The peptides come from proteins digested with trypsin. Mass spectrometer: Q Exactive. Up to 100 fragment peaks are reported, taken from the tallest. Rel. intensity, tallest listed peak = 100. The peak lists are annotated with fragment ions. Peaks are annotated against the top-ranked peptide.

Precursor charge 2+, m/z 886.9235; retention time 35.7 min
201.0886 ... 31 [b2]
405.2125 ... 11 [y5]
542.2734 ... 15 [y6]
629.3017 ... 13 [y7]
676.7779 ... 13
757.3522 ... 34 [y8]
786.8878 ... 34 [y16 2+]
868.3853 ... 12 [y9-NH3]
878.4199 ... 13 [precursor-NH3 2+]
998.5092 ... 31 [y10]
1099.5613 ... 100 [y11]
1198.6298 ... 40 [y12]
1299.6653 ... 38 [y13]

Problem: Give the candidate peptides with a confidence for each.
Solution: AESGETVTIQQSHGGSGK (prob. 99%)

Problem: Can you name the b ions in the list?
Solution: b2.

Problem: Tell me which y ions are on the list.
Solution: y5, y6, y7, y8, y10, y11, y12, y13 and y16.

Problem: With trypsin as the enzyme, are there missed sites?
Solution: None present.